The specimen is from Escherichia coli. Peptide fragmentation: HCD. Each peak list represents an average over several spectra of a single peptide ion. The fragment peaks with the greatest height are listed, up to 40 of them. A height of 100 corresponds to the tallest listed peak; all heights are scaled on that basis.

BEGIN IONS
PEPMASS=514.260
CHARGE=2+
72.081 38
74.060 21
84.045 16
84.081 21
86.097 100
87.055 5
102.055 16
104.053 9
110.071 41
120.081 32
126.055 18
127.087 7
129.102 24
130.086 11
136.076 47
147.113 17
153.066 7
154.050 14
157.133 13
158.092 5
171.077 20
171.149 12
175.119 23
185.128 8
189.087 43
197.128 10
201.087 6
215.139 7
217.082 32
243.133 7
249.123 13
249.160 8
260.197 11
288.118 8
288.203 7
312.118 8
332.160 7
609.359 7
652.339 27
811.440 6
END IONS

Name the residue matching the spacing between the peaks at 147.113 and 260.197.
The match is leucine or isoleucine (L/I): gap 113.084, residue mass 113.084.

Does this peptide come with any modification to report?
No, none.

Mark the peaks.
mz,ion
147.113,y1 +K
260.197,y2 +L
609.359,y5 +YSV
811.440,y7 +AM
217.082,b2 +SE
288.118,b3 +A
129.102,y1-18
130.086,y1-17
215.139,y4-17^2+
189.087,a2
201.087,EA internal
72.081,V immonium
84.045,E-18 immonium
84.081,K-17 immonium
86.097,L/I immonium
102.055,E immonium
104.053,M immonium
136.076,Y immonium

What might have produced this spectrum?
SEAMYSVLK
Match confidence: very strong, 99%